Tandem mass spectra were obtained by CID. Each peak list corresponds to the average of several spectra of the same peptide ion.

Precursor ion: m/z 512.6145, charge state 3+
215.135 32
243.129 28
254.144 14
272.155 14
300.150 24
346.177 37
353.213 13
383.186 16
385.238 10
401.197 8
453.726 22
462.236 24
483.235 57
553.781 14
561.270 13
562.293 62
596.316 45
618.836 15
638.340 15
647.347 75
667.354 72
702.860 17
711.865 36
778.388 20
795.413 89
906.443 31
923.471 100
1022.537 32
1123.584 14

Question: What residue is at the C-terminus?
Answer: Arginine (R).

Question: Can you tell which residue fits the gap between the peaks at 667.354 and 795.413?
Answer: The step is 128.059; glutamine (Q) has residue mass 128.059 and matches it.

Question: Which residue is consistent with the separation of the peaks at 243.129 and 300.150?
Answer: Gap of 57.021 observed, consistent with residue mass 57.021 for glycine (G).

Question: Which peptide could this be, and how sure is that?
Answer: LEGLTVQQALHGNR [0.99]

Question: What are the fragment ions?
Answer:
a2 215.135
b2 243.129
a3 272.155
b3 300.150
y3 346.177
int EGLT 401.197
y8-NH3²⁺ 453.726
y8²⁺ 462.236
y4 483.235
y10-NH3²⁺ 553.781
y10²⁺ 562.293
y5 596.316
y11²⁺ 618.836
y12-H2O²⁺ 638.340
y12²⁺ 647.347
y6 667.354
y13-H2O²⁺ 702.860
y13²⁺ 711.865
y7-NH3 778.388
y7 795.413
y8-NH3 906.443
y8 923.471
y9 1022.537
y10 1123.584

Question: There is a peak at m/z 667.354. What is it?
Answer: Peak at m/z 667.354, assigned y6: the last 6 residues (ALHGNR), charge 1+.